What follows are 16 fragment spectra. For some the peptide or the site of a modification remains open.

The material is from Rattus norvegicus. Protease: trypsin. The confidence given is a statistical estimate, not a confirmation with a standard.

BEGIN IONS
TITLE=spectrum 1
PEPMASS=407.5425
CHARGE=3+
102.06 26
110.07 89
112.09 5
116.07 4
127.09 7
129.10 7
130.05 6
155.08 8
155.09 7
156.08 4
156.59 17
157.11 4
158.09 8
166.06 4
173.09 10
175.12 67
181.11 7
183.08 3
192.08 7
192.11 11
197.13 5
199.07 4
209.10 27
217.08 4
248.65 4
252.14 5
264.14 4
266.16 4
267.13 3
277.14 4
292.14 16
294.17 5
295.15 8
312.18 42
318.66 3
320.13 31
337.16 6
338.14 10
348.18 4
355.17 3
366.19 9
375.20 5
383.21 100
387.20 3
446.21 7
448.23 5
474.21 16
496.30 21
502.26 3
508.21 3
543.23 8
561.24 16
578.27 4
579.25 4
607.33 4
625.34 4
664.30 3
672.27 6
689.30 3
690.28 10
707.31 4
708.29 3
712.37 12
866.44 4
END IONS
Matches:
- EAHK(+43.01)SEIAHR (90%)
Elemental formula: C50H81N19O17; Theoretical neutral mass: 1219.6058 Da
Peak annotations: {"175.12": "y1+", "312.18": "y2+", "156.59": "y2++", "383.21": "y3+", "192.11": "y3++", "496.30": "y4+", "248.65": "y4++", "625.34": "y5+", "712.37": "y6+", "338.14": "b3+", "157.11": "y1-H2O+", "158.09": "y1-NH3+", "294.17": "y2-H2O+", "295.15": "y2-NH3+", "366.19": "y3-NH3+", "607.33": "y5-H2O+", "348.18": "y6-NH3++", "866.44": "y7-NH3+", "502.26": "y8-NH3++", "183.08": "b2-H2O+", "320.13": "b3-H2O+", "578.27": "b5-H2O+", "579.25": "b5-NH3+", "707.31": "b6-H2O+", "708.29": "b6-NH3+", "446.21": "b8-H2O++", "102.06": "a1+", "173.09": "a2+", "181.11": "int. AH-CO", "199.07": "int. SE-H2O", "209.10": "int. AH", "217.08": "int. SE", "110.07": "Imm-H", "112.09": "Imm-R-NH3"}

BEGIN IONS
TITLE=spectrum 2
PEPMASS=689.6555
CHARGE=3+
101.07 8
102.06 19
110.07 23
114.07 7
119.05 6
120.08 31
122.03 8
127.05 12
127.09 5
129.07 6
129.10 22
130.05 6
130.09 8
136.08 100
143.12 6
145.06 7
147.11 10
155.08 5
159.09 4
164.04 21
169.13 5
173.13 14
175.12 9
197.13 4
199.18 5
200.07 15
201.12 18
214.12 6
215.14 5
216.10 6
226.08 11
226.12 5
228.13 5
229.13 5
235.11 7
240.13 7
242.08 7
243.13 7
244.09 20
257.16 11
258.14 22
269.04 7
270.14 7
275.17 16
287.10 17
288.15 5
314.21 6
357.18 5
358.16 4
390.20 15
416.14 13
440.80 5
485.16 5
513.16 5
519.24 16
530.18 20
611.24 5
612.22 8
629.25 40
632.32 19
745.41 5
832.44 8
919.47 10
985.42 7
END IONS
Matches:
- (+57.02)-DNENVINEYSSILEDQK (65%)
- D(+57.02)NENVINEYSSILEDQK (10%)
- something unlisted (25%)
Peak annotations (best match): {"147.11": "y1+", "275.17": "y2+", "390.20": "y3+", "519.24": "y4+", "632.32": "y5+", "745.41": "y6+", "832.44": "y7+", "919.47": "y8+", "287.10": "b2+", "416.14": "b3+", "530.18": "b4+", "629.25": "b5+", "985.42": "b8+", "129.10": "y1-H2O+", "130.09": "y1-NH3+", "257.16": "y2-H2O+", "258.14": "y2-NH3+", "513.16": "b4-NH3+", "611.24": "b5-H2O+", "612.22": "b5-NH3+", "145.06": "a1+", "173.13": "int. SI-CO", "201.12": "int. SI", "214.12": "int. NV", "215.14": "int. LE-CO", "216.10": "int. NE-CO", "226.08": "int. NE-H2O", "228.13": "int. IN", "243.13": "int. LE", "244.09": "int. NE", "270.14": "int. SSI-H2O", "288.15": "int. SSI", "314.21": "int. SIL", "357.18": "int. INE", "358.16": "int. LED", "101.07": "Imm-Q", "102.06": "Imm-E", "136.08": "Imm-Y"}

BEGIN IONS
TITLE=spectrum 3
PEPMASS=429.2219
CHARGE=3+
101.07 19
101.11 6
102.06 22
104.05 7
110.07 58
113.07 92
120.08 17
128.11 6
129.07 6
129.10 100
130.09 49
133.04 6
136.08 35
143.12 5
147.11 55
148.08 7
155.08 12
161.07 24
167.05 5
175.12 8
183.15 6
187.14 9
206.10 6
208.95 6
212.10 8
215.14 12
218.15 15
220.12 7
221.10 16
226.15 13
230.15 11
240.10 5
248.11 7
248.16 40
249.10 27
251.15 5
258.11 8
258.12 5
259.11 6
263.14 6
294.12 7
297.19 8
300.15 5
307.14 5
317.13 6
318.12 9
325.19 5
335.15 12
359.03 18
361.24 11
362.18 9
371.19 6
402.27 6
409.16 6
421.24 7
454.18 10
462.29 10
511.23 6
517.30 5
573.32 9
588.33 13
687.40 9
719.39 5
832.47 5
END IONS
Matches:
- (+57.02)-MQHLEQTLTK (65%)
- something unlisted (35%)
Peak annotations: {"147.11": "y1+", "248.16": "y2+", "361.24": "y3+", "462.29": "y4+", "719.39": "y6+", "832.47": "y7+", "317.13": "b2+", "454.18": "b3+", "129.10": "y1-H2O+", "130.09": "y1-NH3+", "230.15": "y2-H2O+", "573.32": "y5-NH3+", "161.07": "a1+", "371.19": "int. LEQ", "101.07": "Imm-Q", "101.11": "Imm-K", "102.06": "Imm-E", "104.05": "Imm-M", "110.07": "Imm-H"}

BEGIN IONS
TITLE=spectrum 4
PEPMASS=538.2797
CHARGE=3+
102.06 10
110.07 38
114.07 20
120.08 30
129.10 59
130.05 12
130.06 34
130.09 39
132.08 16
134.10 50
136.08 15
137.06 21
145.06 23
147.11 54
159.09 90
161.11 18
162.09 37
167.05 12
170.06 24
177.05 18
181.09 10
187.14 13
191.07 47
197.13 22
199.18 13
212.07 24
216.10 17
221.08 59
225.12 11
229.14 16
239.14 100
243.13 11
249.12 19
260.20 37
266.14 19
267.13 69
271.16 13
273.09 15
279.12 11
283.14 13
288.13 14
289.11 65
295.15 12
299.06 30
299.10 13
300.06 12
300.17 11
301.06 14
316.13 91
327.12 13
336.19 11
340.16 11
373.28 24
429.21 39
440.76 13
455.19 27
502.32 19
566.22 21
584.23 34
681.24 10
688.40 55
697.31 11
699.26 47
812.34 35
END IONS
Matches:
- N(-17.03)GDGKEDLIWEILK (70%)
- something unlisted (30%)
Peak annotations: {"147.11": "y1+", "260.20": "y2+", "373.28": "y3+", "187.14": "y3++", "502.32": "y4+", "688.40": "y5+", "455.19": "b5+", "584.23": "b6+", "699.26": "b7+", "812.34": "b8+", "129.10": "y1-H2O+", "130.09": "y1-NH3+", "336.19": "y5-NH3++", "566.22": "b6-H2O+", "681.24": "b7-H2O+", "429.21": "int. IWE", "102.06": "Imm-E", "159.09": "Imm-W"}

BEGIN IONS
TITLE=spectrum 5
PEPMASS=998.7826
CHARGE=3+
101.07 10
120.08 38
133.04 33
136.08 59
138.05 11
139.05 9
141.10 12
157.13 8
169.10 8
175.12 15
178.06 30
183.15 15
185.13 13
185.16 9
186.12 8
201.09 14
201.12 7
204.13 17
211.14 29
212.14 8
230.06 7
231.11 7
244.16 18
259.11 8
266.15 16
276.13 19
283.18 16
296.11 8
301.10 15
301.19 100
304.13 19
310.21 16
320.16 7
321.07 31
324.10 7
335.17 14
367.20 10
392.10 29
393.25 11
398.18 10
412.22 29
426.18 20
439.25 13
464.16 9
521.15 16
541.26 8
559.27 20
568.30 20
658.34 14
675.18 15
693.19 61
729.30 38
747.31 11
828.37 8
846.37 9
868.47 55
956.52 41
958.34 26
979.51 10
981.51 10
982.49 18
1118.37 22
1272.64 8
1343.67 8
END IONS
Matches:
- C(+57.02)C(+57.02)AEGDPPAC(+57.02)YGTVLAEFQPLVEEPK(+57.02) (40%)
- something unlisted (60%)
Peak annotations: {"204.13": "y1+", "301.19": "y2+", "559.27": "y4+", "658.34": "y5+", "868.47": "y7+", "1272.64": "y10+", "1343.67": "y11+", "321.07": "b2+", "392.10": "b3+", "521.15": "b4+", "693.19": "b6+", "958.34": "b9+", "1118.37": "b10+", "186.12": "y1-H2O+", "283.18": "y2-H2O+", "412.22": "y3-H2O+", "541.26": "y4-H2O+", "979.51": "y8-NH3+", "675.18": "b6-H2O+", "133.04": "a1+", "141.10": "int. PA-CO", "157.13": "int. LA-CO", "169.10": "int. PA", "183.15": "int. PL-CO", "185.13": "int. LA", "201.09": "int. AE", "201.12": "int. TV", "211.14": "int. PL", "266.15": "int. PPA", "276.13": "int. FQ", "296.11": "int. C(+57.02)Y-CO", "310.21": "int. PLV", "324.10": "int. C(+57.02)Y", "426.18": "int. PPAC(+57.02)", "439.25": "int. PLVE", "568.30": "int. PLVEE", "101.07": "Imm-Q", "120.08": "Imm-F", "136.08": "Imm-Y"}

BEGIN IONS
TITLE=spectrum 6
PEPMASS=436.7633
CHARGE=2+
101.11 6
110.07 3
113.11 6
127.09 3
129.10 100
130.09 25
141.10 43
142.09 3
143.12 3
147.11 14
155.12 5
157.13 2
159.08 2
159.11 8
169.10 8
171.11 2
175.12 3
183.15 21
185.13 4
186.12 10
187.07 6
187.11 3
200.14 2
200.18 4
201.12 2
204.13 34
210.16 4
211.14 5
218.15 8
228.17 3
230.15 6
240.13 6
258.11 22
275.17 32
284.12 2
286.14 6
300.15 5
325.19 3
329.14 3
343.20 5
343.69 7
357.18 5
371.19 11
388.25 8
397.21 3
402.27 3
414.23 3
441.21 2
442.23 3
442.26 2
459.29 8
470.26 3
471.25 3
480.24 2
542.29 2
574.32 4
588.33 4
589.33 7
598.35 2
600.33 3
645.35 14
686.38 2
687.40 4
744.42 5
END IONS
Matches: no peptide assigned

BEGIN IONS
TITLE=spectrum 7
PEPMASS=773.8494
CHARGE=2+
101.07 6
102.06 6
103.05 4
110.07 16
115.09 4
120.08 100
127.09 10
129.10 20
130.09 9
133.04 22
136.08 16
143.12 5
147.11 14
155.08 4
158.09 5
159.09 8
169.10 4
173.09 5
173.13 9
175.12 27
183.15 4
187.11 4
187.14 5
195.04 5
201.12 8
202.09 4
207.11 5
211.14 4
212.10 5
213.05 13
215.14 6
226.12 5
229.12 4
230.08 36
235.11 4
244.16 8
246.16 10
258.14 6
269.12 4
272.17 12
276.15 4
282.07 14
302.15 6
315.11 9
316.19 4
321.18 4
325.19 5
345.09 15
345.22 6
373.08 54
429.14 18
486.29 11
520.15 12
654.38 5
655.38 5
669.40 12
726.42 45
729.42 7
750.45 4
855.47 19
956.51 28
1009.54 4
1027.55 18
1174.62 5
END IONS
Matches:
- DN(-17.03)C(+57.02)FATEGPNLVAR (75%)
- something unlisted (25%)
Peak annotations: {"175.12": "y1+", "246.16": "y2+", "345.22": "y3+", "669.40": "y6+", "726.42": "y7+", "855.47": "y8+", "956.51": "y9+", "1027.55": "y10+", "1174.62": "y11+", "213.05": "b2+", "373.08": "b3+", "520.15": "b4+", "158.09": "y1-NH3+", "1009.54": "y10-H2O+", "195.04": "b2-H2O+", "345.09": "a3+", "127.09": "int. GP-CO", "155.08": "int. GP", "173.09": "int. AT", "212.10": "int. PN", "269.12": "int. GPN", "325.19": "int. PNL", "102.06": "Imm-E", "120.08": "Imm-F", "133.04": "Imm-C(cam)"}

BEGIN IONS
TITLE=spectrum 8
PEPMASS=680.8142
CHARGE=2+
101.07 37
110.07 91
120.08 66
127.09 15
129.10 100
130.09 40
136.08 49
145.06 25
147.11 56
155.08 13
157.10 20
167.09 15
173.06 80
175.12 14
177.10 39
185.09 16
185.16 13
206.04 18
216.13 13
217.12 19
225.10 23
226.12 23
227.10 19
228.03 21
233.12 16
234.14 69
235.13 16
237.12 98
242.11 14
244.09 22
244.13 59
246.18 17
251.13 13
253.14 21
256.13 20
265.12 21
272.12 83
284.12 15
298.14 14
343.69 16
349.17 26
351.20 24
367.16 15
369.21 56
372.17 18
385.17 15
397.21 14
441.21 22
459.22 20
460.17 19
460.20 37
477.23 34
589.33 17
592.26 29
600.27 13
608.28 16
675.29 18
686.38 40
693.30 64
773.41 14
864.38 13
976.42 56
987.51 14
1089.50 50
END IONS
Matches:
- DGVLD(-18.01)SVTDQDSK (70%)
- DGVLDS(-18.01)VTDQDSK (15%)
- something unlisted (15%)
Peak annotations (best match): {"147.11": "y1+", "234.14": "y2+", "349.17": "y3+", "477.23": "y4+", "592.26": "y5+", "693.30": "y6+", "976.42": "y9+", "1089.50": "y10+", "173.06": "b2+", "272.12": "b3+", "129.10": "y1-H2O+", "130.09": "y1-NH3+", "216.13": "y2-H2O+", "459.22": "y4-H2O+", "460.20": "y4-NH3+", "675.29": "y6-H2O+", "145.06": "a2+", "244.13": "a3+", "284.12": "int. D(-18.01)SV", "298.14": "int. LD(-18.01)S", "385.17": "int. D(-18.01)SVT", "397.21": "int. VLD(-18.01)S", "460.17": "int. TDQD", "101.07": "Imm-Q"}

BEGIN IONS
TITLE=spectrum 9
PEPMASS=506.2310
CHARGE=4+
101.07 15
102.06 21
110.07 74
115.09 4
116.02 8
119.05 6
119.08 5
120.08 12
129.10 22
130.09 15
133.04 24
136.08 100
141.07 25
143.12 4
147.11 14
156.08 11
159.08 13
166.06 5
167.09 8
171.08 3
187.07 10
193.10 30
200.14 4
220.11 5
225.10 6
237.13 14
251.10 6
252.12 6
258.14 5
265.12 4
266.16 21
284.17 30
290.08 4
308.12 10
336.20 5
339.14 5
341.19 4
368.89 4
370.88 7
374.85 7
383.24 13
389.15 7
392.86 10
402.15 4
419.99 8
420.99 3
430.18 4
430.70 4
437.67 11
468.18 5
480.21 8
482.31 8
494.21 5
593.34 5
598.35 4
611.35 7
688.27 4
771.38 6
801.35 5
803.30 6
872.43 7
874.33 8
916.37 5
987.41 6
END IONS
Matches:
- ADYESH(+57.02)NLYTC(+57.02)EVVHK (45%)
- ADYE(+57.02)SHNLYTC(+57.02)EVVHK (15%)
- (+57.02)-ADYESHNLYTC(+57.02)EVVHK (10%)
- something unlisted (30%)
Peak annotations (best match): {"147.11": "y1+", "284.17": "y2+", "383.24": "y3+", "482.31": "y4+", "611.35": "y5+", "771.38": "y6+", "872.43": "y7+", "187.07": "b2+", "874.33": "b7+", "437.67": "b7++", "987.41": "b8+", "494.21": "b8++", "129.10": "y1-H2O+", "130.09": "y1-NH3+", "266.16": "y2-H2O+", "593.34": "y5-H2O+", "159.08": "a2+", "237.13": "int. VH", "265.12": "int. YT", "290.08": "int. C(+57.02)E", "336.20": "int. VVH", "389.15": "int. C(+57.02)EV", "102.06": "Imm-E", "110.07": "Imm-H", "133.04": "Imm-C(cam)", "136.08": "Imm-Y"}

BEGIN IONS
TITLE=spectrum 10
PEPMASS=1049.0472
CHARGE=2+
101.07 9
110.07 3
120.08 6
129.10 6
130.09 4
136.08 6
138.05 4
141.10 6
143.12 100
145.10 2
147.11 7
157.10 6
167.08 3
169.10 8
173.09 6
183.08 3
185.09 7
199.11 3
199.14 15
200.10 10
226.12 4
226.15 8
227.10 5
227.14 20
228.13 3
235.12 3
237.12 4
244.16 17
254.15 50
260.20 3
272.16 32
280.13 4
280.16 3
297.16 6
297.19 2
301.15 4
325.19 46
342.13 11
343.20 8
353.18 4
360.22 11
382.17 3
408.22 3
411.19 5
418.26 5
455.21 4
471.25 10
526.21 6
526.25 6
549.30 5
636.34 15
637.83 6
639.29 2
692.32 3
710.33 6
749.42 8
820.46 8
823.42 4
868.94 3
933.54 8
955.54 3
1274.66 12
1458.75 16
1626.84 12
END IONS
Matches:
- (+57.02)-LTAQPAPSPEDLALSMGTIK (75%)
- something unlisted (25%)
Peak annotations: {"147.11": "y1+", "260.20": "y2+", "418.26": "y4+", "549.30": "y5+", "636.34": "y6+", "749.42": "y7+", "820.46": "y8+", "933.54": "y9+", "1274.66": "y12+", "637.83": "y12++", "1458.75": "y14+", "1626.84": "y16+", "272.16": "b2+", "343.20": "b3+", "471.25": "b4+", "129.10": "y1-H2O+", "130.09": "y1-NH3+", "868.94": "y17-H2O++", "254.15": "b2-H2O+", "325.19": "b3-H2O+", "143.12": "a1+", "244.16": "a2+", "141.10": "int. PA-CO", "145.10": "int. TA-CO", "157.10": "int. PS-CO", "167.08": "int. PS-H2O", "169.10": "int. PA", "173.09": "int. TA", "185.09": "int. PS", "199.11": "int. PE-CO", "200.10": "int. AQ", "226.12": "int. QP", "227.10": "int. PE", "297.16": "int. AQP", "301.15": "int. TAQ", "342.13": "int. PED", "353.18": "int. PAPS", "411.19": "int. PSPE", "455.21": "int. PEDL", "526.21": "int. PSPED", "526.25": "int. PEDLA", "101.07": "Imm-Q"}

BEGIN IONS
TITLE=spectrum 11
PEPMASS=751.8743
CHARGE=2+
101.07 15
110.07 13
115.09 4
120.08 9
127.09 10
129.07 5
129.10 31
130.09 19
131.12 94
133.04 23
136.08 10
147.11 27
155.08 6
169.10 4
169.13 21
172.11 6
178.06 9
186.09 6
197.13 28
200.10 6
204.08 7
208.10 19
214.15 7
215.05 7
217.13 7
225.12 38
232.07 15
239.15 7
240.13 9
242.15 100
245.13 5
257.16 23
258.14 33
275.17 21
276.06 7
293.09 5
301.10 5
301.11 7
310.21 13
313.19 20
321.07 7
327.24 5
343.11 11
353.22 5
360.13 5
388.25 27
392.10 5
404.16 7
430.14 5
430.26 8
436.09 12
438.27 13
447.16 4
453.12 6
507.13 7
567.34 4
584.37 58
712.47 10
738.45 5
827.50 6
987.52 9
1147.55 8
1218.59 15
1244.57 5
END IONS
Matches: not identified

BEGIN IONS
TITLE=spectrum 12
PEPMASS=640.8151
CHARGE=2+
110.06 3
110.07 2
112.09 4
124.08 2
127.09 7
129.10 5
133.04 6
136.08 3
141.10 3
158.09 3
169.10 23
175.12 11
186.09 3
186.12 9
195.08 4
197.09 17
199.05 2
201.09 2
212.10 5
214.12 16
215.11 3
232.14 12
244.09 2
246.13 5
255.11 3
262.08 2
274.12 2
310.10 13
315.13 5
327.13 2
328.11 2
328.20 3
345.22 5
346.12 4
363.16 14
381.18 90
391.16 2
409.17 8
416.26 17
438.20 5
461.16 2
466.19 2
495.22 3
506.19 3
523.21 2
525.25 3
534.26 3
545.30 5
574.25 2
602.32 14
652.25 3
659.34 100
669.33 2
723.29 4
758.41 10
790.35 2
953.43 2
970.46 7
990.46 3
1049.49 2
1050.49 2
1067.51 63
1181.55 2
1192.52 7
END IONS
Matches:
- VNPD(-18.01)DVGGEALGR (50%)
- VNPDD(-18.01)VGGEALGR (40%)
Peak annotations (best match): {"175.12": "y1+", "232.14": "y2+", "345.22": "y3+", "416.26": "y4+", "545.30": "y5+", "602.32": "y6+", "659.34": "y7+", "758.41": "y8+", "970.46": "y10+", "1067.51": "y11+", "534.26": "y11++", "1181.55": "y12+", "214.12": "b2+", "523.21": "b5+", "1049.49": "b11+", "158.09": "y1-NH3+", "215.11": "y2-NH3+", "328.20": "y3-NH3+", "953.43": "y10-NH3+", "1050.49": "y11-NH3+", "525.25": "y11-H2O++", "197.09": "b2-NH3+", "391.16": "b4-NH3+", "506.19": "b5-NH3+", "186.12": "a2+", "495.22": "a5+", "195.08": "int. PD(-18.01)", "201.09": "int. EA", "212.10": "int. NP", "244.09": "int. GGE", "310.10": "int. PD(-18.01)D", "315.13": "int. GGEA", "409.17": "int. PD(-18.01)DV", "466.19": "int. PD(-18.01)DVG", "112.09": "Imm-R-NH3"}

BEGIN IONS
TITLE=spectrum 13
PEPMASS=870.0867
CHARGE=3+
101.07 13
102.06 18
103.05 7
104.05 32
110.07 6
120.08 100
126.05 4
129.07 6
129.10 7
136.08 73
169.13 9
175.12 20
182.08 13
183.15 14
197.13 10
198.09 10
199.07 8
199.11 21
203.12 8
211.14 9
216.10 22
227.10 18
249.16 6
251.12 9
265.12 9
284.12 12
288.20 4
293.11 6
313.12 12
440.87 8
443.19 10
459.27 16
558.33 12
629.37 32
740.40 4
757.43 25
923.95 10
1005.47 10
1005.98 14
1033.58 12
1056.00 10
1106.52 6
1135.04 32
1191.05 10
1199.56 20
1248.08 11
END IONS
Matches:
- LPEGTTYEEYLGAEYLQAVGNIR and a sodium ion in place of a proton (+21.982 Da), position not fixed by the fragments (90%)
Peak annotations: {"175.12": "y1+", "288.20": "y2+", "459.27": "y4+", "558.33": "y5+", "629.37": "y6+", "757.43": "y7+", "1033.58": "y9+", "923.95": "y16++", "1005.47": "y17++", "1056.00": "y18++", "1106.52": "y19++", "1135.04": "y20++", "1199.56": "y21++", "1248.08": "y22++", "211.14": "b2+", "740.40": "y7-NH3+", "1191.05": "y21-NH3++", "183.15": "a2+", "129.07": "int. GA", "199.11": "int. PE-CO", "227.10": "int. PE", "265.12": "int. TY", "284.12": "int. PEG", "293.11": "int. EY", "101.07": "Imm-Q", "102.06": "Imm-E", "136.08": "Imm-Y", "1005.98": "y17++ iso1"}

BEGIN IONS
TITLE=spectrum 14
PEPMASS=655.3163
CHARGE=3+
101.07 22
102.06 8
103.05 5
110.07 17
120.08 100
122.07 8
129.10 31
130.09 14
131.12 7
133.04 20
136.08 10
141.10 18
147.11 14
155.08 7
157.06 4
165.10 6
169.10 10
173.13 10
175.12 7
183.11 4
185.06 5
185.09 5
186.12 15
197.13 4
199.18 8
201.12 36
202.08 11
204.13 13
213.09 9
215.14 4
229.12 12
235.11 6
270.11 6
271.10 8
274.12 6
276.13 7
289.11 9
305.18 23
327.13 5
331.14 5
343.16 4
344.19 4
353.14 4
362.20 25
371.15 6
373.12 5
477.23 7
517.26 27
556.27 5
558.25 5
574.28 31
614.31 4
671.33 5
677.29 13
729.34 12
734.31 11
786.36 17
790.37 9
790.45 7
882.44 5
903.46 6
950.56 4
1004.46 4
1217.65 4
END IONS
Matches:
- DLKQE(+57.02)DFQLLC(+57.02)PDGTK (20%)
- DLK(+57.02)QEDFQLLC(+57.02)PDGTK (20%)
- (+57.02)-DLKQEDFQLLC(+57.02)PDGTK (20%)
- DLKQED(+57.02)FQLLC(+57.02)PDGTK (10%)
- something unlisted (30%)
Peak annotations (best match): {"147.11": "y1+", "305.18": "y3+", "517.26": "y5+", "677.29": "y6+", "790.37": "y7+", "903.46": "y8+", "229.12": "b2+", "671.33": "b5+", "786.36": "b6+", "129.10": "y1-H2O+", "130.09": "y1-NH3+", "201.12": "a2+", "270.11": "int. PDG", "371.15": "int. PDGT", "373.12": "int. C(+57.02)PD", "558.25": "int. KQE(+57.02)D", "101.07": "Imm-Q", "120.08": "Imm-F", "133.04": "Imm-C(cam)"}

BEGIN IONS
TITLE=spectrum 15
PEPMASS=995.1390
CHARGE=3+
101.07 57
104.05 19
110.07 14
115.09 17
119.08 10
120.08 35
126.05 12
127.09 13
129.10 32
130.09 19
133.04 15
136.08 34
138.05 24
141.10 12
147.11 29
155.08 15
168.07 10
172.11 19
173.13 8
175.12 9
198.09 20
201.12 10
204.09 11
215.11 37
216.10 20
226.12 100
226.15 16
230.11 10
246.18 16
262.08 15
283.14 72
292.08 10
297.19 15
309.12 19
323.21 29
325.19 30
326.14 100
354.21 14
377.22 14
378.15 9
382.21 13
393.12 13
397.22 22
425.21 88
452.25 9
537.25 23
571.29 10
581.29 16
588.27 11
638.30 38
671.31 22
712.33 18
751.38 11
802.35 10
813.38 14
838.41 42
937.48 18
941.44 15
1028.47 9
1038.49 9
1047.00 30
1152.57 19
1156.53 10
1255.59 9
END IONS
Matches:
- (+43.01)-GPQVYTMAPPKEEMTQSQVSITC(+57.02)MVK (85%)
- something unlisted (15%)
Elemental formula: C126H207N33O42S4; Theoretical neutral mass: 2982.3959 Da; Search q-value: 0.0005
Peak annotations: {"147.11": "y1+", "246.18": "y2+", "377.22": "y3+", "537.25": "y4+", "638.30": "y5+", "751.38": "y6+", "838.41": "y7+", "937.48": "y8+", "1152.57": "y10+", "1047.00": "y18++", "198.09": "b2+", "326.14": "b3+", "425.21": "b4+", "588.27": "b5+", "129.10": "y1-H2O+", "130.09": "y1-NH3+", "941.44": "y16-NH3++", "1038.49": "y18-NH3++", "309.12": "b3-NH3+", "671.31": "b6-H2O+", "802.35": "b7-H2O+", "397.22": "a4+", "173.13": "int. SI-CO", "201.12": "int. SI", "216.10": "int. QS", "226.12": "int. PQ", "226.15": "int. PK", "230.11": "int. TQ", "262.08": "int. TC(+57.02)", "292.08": "int. C(+57.02)M", "323.21": "int. PPK", "325.19": "int. PQV", "393.12": "int. TC(+57.02)M", "452.25": "int. PPKE", "581.29": "int. PPKEE", "712.33": "int. PPKEEM", "101.07": "Imm-Q", "104.05": "Imm-M", "133.04": "Imm-C(cam)", "136.08": "Imm-Y"}

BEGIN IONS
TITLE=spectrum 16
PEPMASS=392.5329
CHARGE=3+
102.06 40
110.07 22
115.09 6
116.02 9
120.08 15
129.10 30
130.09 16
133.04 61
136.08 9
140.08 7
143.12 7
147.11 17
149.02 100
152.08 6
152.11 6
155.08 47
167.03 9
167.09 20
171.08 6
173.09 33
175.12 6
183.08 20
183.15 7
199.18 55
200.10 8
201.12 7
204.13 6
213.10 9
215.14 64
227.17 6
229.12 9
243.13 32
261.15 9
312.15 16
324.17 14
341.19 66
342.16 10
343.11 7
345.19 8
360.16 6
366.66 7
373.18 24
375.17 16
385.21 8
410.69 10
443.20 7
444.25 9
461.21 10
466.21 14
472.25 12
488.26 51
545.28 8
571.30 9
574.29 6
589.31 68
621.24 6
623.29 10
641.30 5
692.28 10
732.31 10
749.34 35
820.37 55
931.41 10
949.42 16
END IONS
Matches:
- LLEAC(+57.02)TFH(+57.02)K (75%)
- something unlisted (25%)
Peak annotations: {"147.11": "y1+", "341.19": "y2+", "488.26": "y3+", "589.31": "y4+", "749.34": "y5+", "375.17": "y5++", "820.37": "y6+", "410.69": "y6++", "949.42": "y7+", "227.17": "b2+", "129.10": "y1-H2O+", "130.09": "y1-NH3+", "324.17": "y2-NH3+", "571.30": "y4-H2O+", "732.31": "y5-NH3+", "366.66": "y5-NH3++", "931.41": "y7-H2O+", "466.21": "y7-H2O++", "199.18": "a2+", "215.14": "int. LE-CO", "243.13": "int. LE", "342.16": "int. FH(+57.02)", "443.20": "int. TFH(+57.02)", "102.06": "Imm-E", "110.07": "Imm-H", "120.08": "Imm-F", "133.04": "Imm-C(cam)"}